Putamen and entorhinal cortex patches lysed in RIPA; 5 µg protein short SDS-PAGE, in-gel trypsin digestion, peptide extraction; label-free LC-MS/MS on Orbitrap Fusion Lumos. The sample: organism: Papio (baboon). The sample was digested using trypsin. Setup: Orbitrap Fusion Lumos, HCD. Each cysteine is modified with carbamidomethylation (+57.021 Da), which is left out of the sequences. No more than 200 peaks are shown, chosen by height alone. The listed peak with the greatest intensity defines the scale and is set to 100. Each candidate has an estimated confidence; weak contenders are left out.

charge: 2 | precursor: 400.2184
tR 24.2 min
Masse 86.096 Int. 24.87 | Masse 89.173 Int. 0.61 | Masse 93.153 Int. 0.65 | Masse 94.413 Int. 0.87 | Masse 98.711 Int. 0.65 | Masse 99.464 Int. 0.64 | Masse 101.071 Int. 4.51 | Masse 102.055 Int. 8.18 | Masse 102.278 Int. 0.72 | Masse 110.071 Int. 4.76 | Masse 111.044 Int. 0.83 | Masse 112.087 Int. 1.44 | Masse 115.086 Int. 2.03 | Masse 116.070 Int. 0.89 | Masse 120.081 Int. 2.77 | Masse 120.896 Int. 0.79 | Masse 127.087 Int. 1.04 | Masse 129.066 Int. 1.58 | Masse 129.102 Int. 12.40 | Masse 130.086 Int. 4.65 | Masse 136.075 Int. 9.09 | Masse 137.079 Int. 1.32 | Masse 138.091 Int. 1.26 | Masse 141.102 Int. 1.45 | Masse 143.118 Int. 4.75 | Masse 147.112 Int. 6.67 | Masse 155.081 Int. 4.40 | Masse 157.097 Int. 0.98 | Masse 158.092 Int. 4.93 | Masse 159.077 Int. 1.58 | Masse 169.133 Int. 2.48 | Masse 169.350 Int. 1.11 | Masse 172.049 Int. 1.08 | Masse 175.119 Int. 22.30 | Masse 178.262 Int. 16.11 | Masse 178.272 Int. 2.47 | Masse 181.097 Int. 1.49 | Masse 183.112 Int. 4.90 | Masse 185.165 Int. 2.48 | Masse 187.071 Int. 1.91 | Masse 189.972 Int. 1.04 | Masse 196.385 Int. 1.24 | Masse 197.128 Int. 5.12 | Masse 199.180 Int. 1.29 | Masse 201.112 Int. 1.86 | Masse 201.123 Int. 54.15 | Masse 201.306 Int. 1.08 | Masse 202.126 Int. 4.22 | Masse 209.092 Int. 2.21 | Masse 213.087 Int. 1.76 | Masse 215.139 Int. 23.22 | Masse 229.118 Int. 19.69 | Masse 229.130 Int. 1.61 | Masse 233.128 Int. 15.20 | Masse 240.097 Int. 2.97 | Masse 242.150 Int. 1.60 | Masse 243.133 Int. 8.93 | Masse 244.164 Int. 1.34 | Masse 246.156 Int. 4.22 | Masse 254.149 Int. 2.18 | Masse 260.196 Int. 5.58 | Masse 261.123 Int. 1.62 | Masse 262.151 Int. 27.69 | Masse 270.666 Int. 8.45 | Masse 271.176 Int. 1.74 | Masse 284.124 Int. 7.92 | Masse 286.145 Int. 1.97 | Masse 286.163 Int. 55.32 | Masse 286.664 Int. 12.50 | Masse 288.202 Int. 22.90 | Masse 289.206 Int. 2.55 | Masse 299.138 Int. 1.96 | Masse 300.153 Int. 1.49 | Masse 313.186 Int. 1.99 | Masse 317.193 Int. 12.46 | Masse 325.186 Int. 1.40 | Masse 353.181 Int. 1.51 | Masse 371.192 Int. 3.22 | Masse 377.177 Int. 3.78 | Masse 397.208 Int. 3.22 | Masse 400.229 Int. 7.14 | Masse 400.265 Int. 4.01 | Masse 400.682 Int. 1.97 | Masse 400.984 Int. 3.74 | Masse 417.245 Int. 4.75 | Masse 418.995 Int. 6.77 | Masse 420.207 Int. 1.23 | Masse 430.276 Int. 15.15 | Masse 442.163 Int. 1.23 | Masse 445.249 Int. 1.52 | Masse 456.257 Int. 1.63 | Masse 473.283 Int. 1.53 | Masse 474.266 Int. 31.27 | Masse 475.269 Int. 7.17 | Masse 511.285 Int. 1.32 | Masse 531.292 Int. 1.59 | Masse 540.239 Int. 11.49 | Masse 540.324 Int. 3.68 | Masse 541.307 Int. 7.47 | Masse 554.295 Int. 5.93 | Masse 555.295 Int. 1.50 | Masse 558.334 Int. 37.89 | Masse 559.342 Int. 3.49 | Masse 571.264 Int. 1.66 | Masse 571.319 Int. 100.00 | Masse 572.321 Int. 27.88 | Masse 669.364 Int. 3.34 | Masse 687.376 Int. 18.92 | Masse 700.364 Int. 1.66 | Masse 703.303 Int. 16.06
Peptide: VEPGELR
Match confidence: 99%
PTMs: none; Chemical formula: C34H58N10O12; Intensity explained: 56%; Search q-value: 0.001; Residues the ladder does not order: none
Peak assignments: 571.319 (y5), 286.163 (y5++), 201.123 (a2), 474.266 (y4), 572.321 (y5 M+1), 86.096 (L/I immonium), 215.139 (EL-CO internal), 288.202 (y2), 175.119 (y1), 229.118 (b2), 286.664 (y5++ M+1), 243.133 (EL internal), 102.055 (E immonium), 284.124 (EPG internal), 475.269 (y4 M+1), 554.295 (y5-NH3), 158.092 (y1-NH3), 417.245 (y3), 155.081 (PG internal), 202.126 (a2 M+1), 397.208 (PGEL internal), 289.206 (y2 M+1), 187.071 (GE internal), 271.176 (y2-NH3), 700.364 (y6), 456.257 (y4-H2O), 159.077 (GE-CO internal), 555.295 (y5-NH3 M+1), 300.153 (GEL internal), 112.087 (R-NH3 immonium), 127.087 (PG-CO internal)